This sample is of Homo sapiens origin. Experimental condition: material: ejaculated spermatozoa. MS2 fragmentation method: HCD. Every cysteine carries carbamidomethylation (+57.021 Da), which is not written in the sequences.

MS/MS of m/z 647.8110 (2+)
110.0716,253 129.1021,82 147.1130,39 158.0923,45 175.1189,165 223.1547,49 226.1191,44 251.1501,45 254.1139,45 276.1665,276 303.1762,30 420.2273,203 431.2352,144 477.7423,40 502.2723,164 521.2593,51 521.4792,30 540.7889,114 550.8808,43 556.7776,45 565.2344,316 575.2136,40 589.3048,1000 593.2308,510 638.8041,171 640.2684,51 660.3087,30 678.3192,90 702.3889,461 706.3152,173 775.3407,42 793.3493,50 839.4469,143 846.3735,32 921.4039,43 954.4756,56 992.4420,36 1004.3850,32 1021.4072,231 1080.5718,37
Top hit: (-17.03)-QAASDHISAGAQR
Assignment confidence: 0.99
Other contenders: none in contention
Explained intensity: 82%
Bond coverage: 11 of 12
Protein's organism: Homo sapiens
Observed mass: 1293.607 Da
Order not shown by the fragments: Q1-A2
Annotated peaks: Imm-H at 110.07 | y1-NH3 at 158.09 | y1 at 175.12 | internal HI-CO at 223.15 | a3 at 226.12 | internal HI at 251.15 | b3 at 254.11 | y2 at 303.18 | y8++ at 420.23 | y4 at 431.24 | y9++ at 477.74 | y5 at 502.27 | y10++ at 521.26 | y11++ at 556.78 | a6 at 565.23 | y6 at 589.30 | b6 at 593.23 | p-H2O++ at 638.80 | a7 at 678.32 | y7 at 702.39 | b7 at 706.32 | b8-H2O at 775.34 | b8 at 793.35 | y8 at 839.45 | b9-H2O at 846.37 | b10 at 921.40 | y9 at 954.48 | b11 at 992.44